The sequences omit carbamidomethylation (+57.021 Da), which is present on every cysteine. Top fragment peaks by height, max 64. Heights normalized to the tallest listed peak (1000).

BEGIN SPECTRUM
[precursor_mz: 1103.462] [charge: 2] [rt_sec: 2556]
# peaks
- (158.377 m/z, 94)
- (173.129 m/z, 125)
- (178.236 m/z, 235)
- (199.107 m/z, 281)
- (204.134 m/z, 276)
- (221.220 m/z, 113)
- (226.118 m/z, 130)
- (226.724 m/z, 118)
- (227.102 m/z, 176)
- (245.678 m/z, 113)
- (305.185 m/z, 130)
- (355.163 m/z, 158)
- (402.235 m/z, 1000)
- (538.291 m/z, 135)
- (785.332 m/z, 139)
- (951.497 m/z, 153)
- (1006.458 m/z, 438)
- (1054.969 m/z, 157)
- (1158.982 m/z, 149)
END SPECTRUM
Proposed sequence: TPVDES[+79.9663]DDEIEHDEIPTGK
Estimated confidence: weak, 50%
Lower-ranked matches: T[+79.9663]PVDESDDEIEHDEIPTGK, very weak, 10%
Too few site-determining ions to place the modification firmly.
Precursor neutral mass: 2204.909 Da
Fragment matches for the leading candidate: 402.24 is y4, 199.11 is b2, 204.13 is y2, 305.19 is y3

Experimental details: The material is from Mus musculus. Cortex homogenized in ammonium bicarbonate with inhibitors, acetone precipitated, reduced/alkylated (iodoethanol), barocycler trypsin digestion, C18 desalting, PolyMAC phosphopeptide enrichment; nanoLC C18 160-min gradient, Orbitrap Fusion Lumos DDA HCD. Experimental condition: strain: C57; material: sensorimotor cortex homogenate; treatment: alpha-synuclein preformed fibrils; time: 3 months post-injection; extract: phosphopeptide enrichment (PolyMAC). Digested with trypsin. The fragmentation method was HCD, and the measurements were made on Orbitrap Fusion Lumos.